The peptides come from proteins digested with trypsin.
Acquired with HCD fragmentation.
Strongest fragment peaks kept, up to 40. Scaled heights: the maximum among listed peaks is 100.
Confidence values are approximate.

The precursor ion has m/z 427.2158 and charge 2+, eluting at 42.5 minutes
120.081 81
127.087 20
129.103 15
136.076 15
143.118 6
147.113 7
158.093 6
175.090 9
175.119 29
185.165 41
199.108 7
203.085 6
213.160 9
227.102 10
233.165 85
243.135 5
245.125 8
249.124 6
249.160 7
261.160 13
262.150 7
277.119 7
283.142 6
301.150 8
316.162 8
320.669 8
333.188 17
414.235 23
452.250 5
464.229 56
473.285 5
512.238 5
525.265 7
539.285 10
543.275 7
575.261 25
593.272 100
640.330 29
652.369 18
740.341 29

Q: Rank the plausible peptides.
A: LFEMASR (prob. 99%)

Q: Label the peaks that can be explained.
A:
- F immonium, 120.081
- y_1-NH3+, 158.093
- internal-MA-CO, 175.090
- y_1+, 175.119
- internal-MA, 203.085
- a_2+, 233.165
- y_2-NH3+, 245.125
- internal-FE-CO, 249.124
- b_2+, 261.160
- y_2+, 262.150
- internal-FE, 277.119
- y_3-NH3+, 316.162
- y_3+, 333.188
- y_4+, 464.229
- y_5-H2O+, 575.261
- y_5+, 593.272
- y_6+, 740.341

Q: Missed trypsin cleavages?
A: Count: 0.